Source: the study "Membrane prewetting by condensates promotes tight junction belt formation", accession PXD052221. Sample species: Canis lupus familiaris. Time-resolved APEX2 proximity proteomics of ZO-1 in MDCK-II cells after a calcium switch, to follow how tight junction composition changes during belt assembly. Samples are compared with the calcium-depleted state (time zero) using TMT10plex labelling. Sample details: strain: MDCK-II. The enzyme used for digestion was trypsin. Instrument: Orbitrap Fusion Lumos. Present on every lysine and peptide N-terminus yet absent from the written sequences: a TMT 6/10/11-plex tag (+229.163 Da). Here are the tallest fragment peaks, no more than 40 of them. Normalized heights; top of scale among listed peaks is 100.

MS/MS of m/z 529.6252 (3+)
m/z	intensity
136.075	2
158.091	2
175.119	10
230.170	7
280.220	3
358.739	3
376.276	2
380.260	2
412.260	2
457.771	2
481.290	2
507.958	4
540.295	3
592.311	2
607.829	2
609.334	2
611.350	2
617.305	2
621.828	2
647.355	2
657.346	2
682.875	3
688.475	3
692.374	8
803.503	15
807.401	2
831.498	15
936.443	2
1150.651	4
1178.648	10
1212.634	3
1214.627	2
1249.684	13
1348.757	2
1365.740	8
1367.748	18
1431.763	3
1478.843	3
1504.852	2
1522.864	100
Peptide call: KEDM[+15.9949]TYAVR
Conf.: 99%
Modifications: oxidation on M4; Elemental formula: C63[13C]8H117N15[15N]2O21S; Error: -0.1 ppm; Cleavages seen: 7 of 8; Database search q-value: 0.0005; Source protein: Serine/arginine-rich splicing factor 1 (SRSF1, A0A8C0MXP1); Position in protein: 165-173; Taxon: Canis lupus; Neutral mass: 1585.854 Da
Labelled peaks: 136.075 = immonium Y, 158.091 = y1-NH3, 175.119 = y1, 230.170 = intact tag, 358.739 = b2(2+), 540.295 = b5(2+), 592.311 = y5-NH3, 609.334 = y5, 621.828 = b6(2+), 657.346 = b7(2+), 688.475 = a2, 692.374 = y6-CH4SO, 803.503 = a3, 807.401 = y7-CH4SO, 831.498 = b3, 936.443 = y8-CH4SO, 1178.648 = b6-CH4SO, 1249.684 = b7-CH4SO, 1348.757 = b8-CH4SO